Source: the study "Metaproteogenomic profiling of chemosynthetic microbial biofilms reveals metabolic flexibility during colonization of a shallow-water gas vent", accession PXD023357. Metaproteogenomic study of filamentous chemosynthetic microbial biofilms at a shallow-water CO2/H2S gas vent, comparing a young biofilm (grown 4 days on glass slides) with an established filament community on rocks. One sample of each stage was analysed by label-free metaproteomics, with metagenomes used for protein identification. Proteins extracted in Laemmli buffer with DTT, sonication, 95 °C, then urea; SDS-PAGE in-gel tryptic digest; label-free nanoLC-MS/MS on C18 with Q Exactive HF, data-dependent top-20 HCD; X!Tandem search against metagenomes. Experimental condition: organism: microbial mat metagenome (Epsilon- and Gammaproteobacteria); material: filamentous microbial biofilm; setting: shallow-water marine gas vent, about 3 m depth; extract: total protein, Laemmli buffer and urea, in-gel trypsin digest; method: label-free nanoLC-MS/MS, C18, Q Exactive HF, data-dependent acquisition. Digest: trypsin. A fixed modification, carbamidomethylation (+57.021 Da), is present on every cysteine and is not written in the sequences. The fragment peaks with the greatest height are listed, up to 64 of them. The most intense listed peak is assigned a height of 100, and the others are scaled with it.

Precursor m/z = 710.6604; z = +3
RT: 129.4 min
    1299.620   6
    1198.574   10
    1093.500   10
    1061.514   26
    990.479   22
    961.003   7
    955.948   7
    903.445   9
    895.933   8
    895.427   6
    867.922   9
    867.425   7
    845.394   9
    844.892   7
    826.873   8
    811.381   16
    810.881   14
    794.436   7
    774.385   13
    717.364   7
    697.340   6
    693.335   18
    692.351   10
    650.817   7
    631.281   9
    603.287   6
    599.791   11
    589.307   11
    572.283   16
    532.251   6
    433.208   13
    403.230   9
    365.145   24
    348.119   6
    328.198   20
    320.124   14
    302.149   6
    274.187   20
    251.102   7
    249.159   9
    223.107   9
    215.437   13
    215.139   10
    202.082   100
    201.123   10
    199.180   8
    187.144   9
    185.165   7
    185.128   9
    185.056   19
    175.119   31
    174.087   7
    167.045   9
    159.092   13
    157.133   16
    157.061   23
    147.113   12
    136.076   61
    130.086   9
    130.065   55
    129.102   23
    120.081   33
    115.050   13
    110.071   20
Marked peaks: -
Leading candidate: unidentified